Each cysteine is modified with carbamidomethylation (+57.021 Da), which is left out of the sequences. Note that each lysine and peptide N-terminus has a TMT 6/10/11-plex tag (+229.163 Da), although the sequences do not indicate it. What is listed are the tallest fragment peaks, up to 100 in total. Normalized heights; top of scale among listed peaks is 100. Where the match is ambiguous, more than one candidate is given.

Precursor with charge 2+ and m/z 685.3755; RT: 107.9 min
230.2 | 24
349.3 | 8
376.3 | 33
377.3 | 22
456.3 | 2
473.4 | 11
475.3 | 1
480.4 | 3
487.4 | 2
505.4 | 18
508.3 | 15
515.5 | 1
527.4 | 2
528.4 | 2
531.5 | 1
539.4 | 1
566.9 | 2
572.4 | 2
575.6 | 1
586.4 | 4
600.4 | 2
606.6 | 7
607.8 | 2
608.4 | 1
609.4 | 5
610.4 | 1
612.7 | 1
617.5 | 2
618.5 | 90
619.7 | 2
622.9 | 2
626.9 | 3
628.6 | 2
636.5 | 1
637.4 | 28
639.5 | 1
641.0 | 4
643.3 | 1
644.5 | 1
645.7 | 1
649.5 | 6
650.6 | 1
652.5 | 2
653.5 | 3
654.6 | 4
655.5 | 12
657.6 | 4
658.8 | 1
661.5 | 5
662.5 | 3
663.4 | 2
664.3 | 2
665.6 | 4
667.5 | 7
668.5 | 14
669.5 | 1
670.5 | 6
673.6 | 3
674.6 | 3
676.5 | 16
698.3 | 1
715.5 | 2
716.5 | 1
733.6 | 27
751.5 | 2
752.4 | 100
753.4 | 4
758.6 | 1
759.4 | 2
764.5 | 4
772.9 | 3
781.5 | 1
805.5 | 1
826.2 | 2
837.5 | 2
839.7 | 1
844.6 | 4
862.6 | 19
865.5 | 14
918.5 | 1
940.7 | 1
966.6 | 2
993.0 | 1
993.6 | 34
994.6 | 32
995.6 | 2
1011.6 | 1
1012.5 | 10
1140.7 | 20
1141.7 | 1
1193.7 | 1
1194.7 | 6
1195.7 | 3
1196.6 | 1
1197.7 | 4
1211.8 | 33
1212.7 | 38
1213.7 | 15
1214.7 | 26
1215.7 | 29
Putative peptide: FMEDIEK, probability 0.99
PTMs: only the fixed ones | Molecular formula: C56[13C]8H102N10[15N]2O18S | Theoretical neutral mass: 1368.7365 Da | Explained intensity: 52% | Cleavages seen: 6 of 6 | Protein's organism: Homo sapiens | Order not shown by the fragments: none
What each peak is:
| m/z | ion |
|---|---|
| 376.3 | y1 |
| 505.4 | y2 |
| 618.5 | y3 |
| 733.6 | y4 |
| 862.6 | y5 |
| 993.6 | y6 |
| 377.3 | b1 |
| 508.3 | b2 |
| 637.4 | b3 |
| 752.4 | b4 |
| 865.5 | b5 |
| 487.4 | y2-18 |
| 844.6 | y5-18 |
| 349.3 | a1 |
| 480.4 | a2 |
| 609.4 | a3 |
| 966.6 | a6 |
| 676.5 | prec-18^2 |
| 619.7 | y3 13C |
| 753.4 | b4 13C |

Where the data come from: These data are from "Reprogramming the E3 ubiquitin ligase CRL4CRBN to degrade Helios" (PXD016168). Source organism: Homo sapiens. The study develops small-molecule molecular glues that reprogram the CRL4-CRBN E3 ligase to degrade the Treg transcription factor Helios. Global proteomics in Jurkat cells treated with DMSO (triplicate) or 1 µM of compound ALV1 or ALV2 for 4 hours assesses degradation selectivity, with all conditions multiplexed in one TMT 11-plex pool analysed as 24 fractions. Sample details: run type: fraction series; strain: Jurkat; material: cells; health: T-cell acute lymphoblastic leukemia cell line; time: 4 hours; tmt channels: vehicle (DMSO) x3, ALV1 1 µM, ALV2 1 µM; fraction: 21. Protease for the digest: trypsin. These are CID spectra acquired on Orbitrap Fusion Lumos. Fragment tolerance: 0.5 m/z.